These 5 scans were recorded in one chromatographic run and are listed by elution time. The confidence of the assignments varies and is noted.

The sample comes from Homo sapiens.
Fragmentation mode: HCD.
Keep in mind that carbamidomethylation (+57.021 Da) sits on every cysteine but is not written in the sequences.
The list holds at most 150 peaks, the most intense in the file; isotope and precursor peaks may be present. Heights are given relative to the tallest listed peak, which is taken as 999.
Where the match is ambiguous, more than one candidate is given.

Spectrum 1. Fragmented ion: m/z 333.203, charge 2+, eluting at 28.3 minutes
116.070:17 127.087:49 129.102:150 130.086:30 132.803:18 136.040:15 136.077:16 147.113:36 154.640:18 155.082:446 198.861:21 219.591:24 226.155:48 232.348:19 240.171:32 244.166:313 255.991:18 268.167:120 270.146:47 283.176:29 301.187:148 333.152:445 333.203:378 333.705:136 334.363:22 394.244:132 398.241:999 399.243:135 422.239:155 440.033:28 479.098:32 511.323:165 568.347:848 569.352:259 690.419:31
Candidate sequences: {"PGLPGPK": "50%", "PGIPGPK": "50%"}
Leucine and isoleucine cannot be told apart here.
Peak annotations, taking the likeliest candidate: 127.087 = a2 | 129.102 = y1-H2O | 130.086 = y1-NH3 | 147.113 = y1 | 155.082 = b2 | 226.155 = y2-H2O | 240.171 = a3 | 244.166 = y2 | 268.167 = b3 | 283.176 = y3-H2O | 301.187 = y3 | 333.203 = precursor^2 | 333.705 = precursor^2+i | 394.244 = a5 | 398.241 = y4 | 399.243 = y4+i | 422.239 = b5 | 511.323 = y5 | 568.347 = y6 | 569.352 = y6+i

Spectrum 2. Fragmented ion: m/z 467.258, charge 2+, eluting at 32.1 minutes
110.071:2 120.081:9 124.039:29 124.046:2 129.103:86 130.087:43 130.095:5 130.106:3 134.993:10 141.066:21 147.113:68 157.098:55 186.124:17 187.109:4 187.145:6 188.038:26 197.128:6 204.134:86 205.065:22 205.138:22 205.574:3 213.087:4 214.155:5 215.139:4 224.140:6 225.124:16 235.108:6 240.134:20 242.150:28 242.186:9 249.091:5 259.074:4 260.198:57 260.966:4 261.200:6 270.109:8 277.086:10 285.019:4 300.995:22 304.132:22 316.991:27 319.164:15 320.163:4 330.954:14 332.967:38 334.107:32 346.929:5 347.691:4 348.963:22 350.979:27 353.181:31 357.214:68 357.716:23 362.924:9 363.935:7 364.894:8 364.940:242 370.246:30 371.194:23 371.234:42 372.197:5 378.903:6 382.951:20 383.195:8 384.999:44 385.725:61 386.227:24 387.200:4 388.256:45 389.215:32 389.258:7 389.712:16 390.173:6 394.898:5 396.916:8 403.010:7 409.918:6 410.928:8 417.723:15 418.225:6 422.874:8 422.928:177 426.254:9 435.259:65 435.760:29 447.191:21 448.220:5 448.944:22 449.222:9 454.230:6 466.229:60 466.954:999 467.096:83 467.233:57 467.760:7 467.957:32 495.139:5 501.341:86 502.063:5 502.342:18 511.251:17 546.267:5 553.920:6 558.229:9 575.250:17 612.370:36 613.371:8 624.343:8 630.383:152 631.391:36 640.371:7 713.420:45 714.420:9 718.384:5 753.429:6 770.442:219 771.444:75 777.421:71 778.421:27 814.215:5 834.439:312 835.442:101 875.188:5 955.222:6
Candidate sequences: {"VGM[+15.9949]ELQLK": "99%"}
Protein: Scavenger receptor class A member 5 (SCARA5, Q6ZMJ2); Position in protein: 267-274
Peak annotations: 129.103 = a2 | 130.087 = y1-NH3 | 130.106 = a2+i | 147.113 = y1 | 157.098 = b2 | 240.134 = b3-CH4SO | 242.186 = y2-H2O | 260.198 = y2 | 261.200 = y2+i | 304.132 = b3 | 334.107 = internal GM[+15.9949]E | 353.181 = internal ELQ-H2O | 357.214 = y6-CH4SO^2 | 357.716 = y6-CH4SO^2+i | 370.246 = y3-H2O | 371.194 = internal ELQ | 371.234 = y3-NH3 | 372.197 = internal ELQ+i | 385.725 = y7-CH4SO^2 | 386.227 = y7-CH4SO^2+i | 388.256 = y3 | 389.215 = y6^2 | 389.258 = y3+i | 390.173 = internal M[+15.9949]EL | 417.723 = y7^2 | 418.225 = y7^2+i | 435.259 = precursor-CH4SO^2 | 435.760 = precursor-CH4SO^2+i | 447.191 = internal GM[+15.9949]EL | 501.341 = y4 | 502.342 = y4+i | 612.370 = y5-H2O | 613.371 = y5-H2O+i | 630.383 = y5 | 631.391 = y5+i | 713.420 = y6-CH4SO | 714.420 = y6-CH4SO+i | 770.442 = y7-CH4SO | 771.444 = y7-CH4SO+i | 777.421 = y6 | 778.421 = y6+i | 834.439 = y7 | 835.442 = y7+i

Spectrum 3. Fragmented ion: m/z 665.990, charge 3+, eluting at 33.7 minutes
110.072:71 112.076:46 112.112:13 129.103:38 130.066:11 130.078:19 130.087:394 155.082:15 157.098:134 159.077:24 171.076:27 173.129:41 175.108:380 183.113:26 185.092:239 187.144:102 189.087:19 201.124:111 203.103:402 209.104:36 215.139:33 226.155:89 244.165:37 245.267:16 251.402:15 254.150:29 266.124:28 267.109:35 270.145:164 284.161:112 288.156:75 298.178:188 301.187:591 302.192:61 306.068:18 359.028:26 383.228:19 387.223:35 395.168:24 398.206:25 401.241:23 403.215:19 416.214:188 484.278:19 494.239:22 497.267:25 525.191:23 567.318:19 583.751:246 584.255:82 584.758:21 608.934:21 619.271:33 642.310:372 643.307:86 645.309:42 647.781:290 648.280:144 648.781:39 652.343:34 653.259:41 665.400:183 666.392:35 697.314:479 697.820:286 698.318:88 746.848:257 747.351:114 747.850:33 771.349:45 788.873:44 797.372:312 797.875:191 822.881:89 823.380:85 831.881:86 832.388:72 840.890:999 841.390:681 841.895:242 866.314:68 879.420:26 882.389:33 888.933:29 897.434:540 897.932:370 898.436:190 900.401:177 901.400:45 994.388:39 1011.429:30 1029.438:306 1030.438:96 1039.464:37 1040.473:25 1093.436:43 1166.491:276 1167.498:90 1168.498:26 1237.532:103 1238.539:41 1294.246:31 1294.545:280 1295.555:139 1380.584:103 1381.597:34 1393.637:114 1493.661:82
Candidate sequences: {"TTISTVVGAHEEEPEDGPK": "99%"}
Protein: Substance-P receptor (TACR1, P25103); Position in protein: 356-374
Peak annotations: 110.072 = imm H | 129.103 = y1-H2O | 130.087 = y1-NH3 | 155.082 = internal GP | 157.098 = internal VG | 171.076 = internal ST-H2O | 173.129 = internal IS-CO | 175.108 = a2 | 183.113 = internal IS-H2O | 185.092 = b2-H2O | 187.144 = internal TI-CO | 189.087 = internal ST | 201.124 = internal IS | 203.103 = b2 | 209.104 = internal AH | 215.139 = internal TI | 226.155 = y2-H2O | 244.165 = y2 | 266.124 = internal GAH | 267.109 = internal HE | 270.145 = internal STV-H2O | 284.161 = y3-NH3 | 288.156 = internal STV | 298.178 = b3-H2O | 301.187 = y3 | 302.192 = y3+i | 387.223 = internal STVV | 395.168 = internal GAHE | 398.206 = y4-H2O | 401.241 = internal ISTV | 403.215 = b4 | 416.214 = y4 | 525.191 = internal HEEE | 583.751 = y10^2 | 584.255 = y10^2+i | 584.758 = y10^2+2i | 619.271 = y11^2 | 642.310 = y6 | 647.781 = y12^2 | 648.280 = y12^2+i | 648.781 = y12^2+2i | 697.314 = y13^2 | 697.820 = y13^2+i | 698.318 = y13^2+2i | 746.848 = y14^2 | 747.351 = y14^2+i | 747.850 = y14^2+2i | 771.349 = y7 | 797.372 = y15^2 | 797.875 = y15^2+i | 831.881 = y16-H2O^2 | 832.388 = y16-H2O^2+i | 840.890 = y16^2 | 841.390 = y16^2+i | 841.895 = y16^2+2i | 882.389 = y8-H2O | 897.434 = y17^2 | 897.932 = y17^2+i | 898.436 = y17^2+2i | 900.401 = y8 | 901.400 = y8+i | 1011.429 = y9-H2O | 1029.438 = y9 | 1030.438 = y9+i | 1166.491 = y10 | 1167.498 = y10+i | 1168.498 = y10+2i | 1237.532 = y11 | 1238.539 = y11+i | 1294.545 = y12 | 1295.555 = y12+i

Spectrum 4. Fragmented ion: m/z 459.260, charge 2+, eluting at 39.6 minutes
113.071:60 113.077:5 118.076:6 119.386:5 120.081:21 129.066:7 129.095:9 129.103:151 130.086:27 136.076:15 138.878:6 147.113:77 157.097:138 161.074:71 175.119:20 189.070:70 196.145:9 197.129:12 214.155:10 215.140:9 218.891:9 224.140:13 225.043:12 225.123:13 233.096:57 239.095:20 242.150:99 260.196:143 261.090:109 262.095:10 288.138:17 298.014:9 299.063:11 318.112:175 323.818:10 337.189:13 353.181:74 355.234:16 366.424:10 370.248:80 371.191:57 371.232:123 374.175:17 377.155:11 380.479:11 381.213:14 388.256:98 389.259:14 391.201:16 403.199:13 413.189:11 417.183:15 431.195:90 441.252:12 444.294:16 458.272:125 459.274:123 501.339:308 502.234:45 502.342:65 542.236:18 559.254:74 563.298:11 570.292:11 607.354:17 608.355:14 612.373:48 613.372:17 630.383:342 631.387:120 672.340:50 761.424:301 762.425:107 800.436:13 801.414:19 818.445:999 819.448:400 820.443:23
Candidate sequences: {"VGMELQLK": "99%"}
Protein: Scavenger receptor class A member 5 (SCARA5, Q6ZMJ2); Position in protein: 267-274
Peak annotations: 129.103 = a2 | 130.086 = y1-NH3 | 147.113 = y1 | 157.097 = b2 | 161.074 = internal GM-CO | 189.070 = internal GM | 214.155 = internal LQ-CO | 233.096 = internal ME-CO | 242.150 = internal LQ | 260.196 = y2 | 261.090 = internal ME | 262.095 = internal ME+i | 288.138 = b3 | 318.112 = internal GME | 353.181 = internal ELQ-H2O | 355.234 = internal LQL | 370.248 = y3-H2O | 371.191 = internal ELQ | 371.232 = y3-NH3 | 374.175 = internal MEL | 381.213 = y6^2 | 388.256 = y3 | 389.259 = y3+i | 417.183 = b4 | 431.195 = internal GMEL | 501.339 = y4 | 502.234 = internal MELQ | 502.342 = y4+i | 612.373 = y5-H2O | 613.372 = y5-H2O+i | 630.383 = y5 | 631.387 = y5+i | 761.424 = y6 | 762.425 = y6+i | 800.436 = y7-H2O | 801.414 = y7-NH3 | 818.445 = y7 | 819.448 = y7+i

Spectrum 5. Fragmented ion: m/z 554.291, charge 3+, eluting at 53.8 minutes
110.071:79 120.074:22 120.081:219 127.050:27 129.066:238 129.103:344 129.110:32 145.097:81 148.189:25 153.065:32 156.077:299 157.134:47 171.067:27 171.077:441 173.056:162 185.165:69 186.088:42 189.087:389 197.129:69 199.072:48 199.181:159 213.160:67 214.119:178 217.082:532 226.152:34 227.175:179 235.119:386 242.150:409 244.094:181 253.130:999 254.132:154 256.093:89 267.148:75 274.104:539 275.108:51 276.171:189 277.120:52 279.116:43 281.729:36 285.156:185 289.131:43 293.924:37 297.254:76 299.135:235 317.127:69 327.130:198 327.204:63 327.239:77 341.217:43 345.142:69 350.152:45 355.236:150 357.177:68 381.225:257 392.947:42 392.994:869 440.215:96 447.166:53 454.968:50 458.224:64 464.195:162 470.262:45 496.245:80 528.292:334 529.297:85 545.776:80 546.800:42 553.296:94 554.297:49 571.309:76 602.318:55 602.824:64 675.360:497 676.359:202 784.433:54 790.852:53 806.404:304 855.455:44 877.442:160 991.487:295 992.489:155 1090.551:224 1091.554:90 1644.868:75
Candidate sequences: {"TDGALLVNAMFFKPH": "99%"}
Protein: Serpin H1 (SERPINH1, P50454); Position in protein: 195-209
Peak annotations: 110.071 = imm H | 120.081 = imm F | 129.066 = internal GA | 156.077 = y1 | 173.056 = internal DG | 185.165 = internal LV-CO | 186.088 = internal NA | 189.087 = a2 | 199.072 = b2-H2O | 199.181 = internal LL-CO | 213.160 = internal LV | 214.119 = internal VN | 217.082 = b2 | 227.175 = internal LL | 235.119 = y2-H2O | 242.150 = internal GAL | 244.094 = internal DGA | 253.130 = y2 | 254.132 = y2+i | 256.093 = b3-H2O | 274.104 = b3 | 275.108 = b3+i | 276.171 = internal FK | 279.116 = internal MF | 285.156 = internal VNA | 317.127 = internal NAM | 327.130 = b4-H2O | 327.204 = internal LVN | 345.142 = b4 | 350.152 = internal AMF | 355.236 = internal GALL | 357.177 = internal DGAL | 381.225 = y3 | 440.215 = b5-H2O | 458.224 = b5 | 464.195 = internal NAMF | 496.245 = y8^2 | 528.292 = y4 | 529.297 = y4+i | 545.776 = y9^2 | 571.309 = b6 | 602.318 = y10^2 | 602.824 = y10^2+i | 675.360 = y5 | 676.359 = y5+i | 806.404 = y6 | 855.455 = b9 | 877.442 = y7 | 991.487 = y8 | 992.489 = y8+i | 1090.551 = y9 | 1091.554 = y9+i